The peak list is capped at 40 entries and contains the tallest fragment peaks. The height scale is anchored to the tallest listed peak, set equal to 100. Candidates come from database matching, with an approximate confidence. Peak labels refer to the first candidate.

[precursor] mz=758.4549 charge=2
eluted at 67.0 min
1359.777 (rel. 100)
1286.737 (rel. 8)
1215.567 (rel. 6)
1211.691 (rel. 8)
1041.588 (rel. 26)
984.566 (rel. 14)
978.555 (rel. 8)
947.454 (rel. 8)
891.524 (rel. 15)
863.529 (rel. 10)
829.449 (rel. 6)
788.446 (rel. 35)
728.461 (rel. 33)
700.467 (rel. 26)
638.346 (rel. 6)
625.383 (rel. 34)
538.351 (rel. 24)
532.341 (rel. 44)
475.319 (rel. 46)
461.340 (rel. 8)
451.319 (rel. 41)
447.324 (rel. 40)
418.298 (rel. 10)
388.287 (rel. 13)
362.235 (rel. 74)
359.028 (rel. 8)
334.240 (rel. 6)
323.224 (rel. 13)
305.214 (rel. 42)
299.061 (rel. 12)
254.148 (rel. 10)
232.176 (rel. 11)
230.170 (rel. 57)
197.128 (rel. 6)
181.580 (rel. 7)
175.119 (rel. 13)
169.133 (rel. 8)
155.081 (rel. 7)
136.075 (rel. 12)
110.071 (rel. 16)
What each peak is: 451.319 = y1 +K[TMTpro]; 538.351 = y2 +S; 625.383 = y3 +S; 788.446 = y4 +Y; 984.566 = y6 +PV; 1041.588 = y7 +G; 362.235 = b1 +[TMTpro]-G; 475.319 = b2 +I; 532.341 = b3 +G; 728.461 = b5 +PV; 891.524 = b6 +Y; 978.555 = b7 +S; 334.240 = a1; 447.324 = a2; 700.467 = a5; 863.529 = a6; 155.081 = internal GP; 169.133 = internal PV-CO; 197.128 = internal PV; 254.148 = internal GPV; 136.075 = Imm-Y; 305.214 = cleaved tag
Suggested sequence: [TMTpro]-GIGPVYSSK[TMTpro] (0.99)
PTMs: a TMTpro tag on the N-terminus and a TMTpro tag on K9; Chemical formula: C57[13C]14H116N12[15N]4O19; Monoisotopic mass: 1514.8954 Da; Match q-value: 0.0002; Source protein: Adenylosuccinate synthetase isozyme 2 (Adss2, P46664)

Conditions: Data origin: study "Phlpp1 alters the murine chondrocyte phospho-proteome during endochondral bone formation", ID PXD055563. Sample organism: Mus musculus. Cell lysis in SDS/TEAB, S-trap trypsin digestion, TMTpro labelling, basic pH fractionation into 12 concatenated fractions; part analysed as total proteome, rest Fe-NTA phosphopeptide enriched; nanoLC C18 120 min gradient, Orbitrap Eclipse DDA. Sample details: material: chondrocytes; extract: total protein (unenriched); fraction: 03. Proteolysis: trypsin.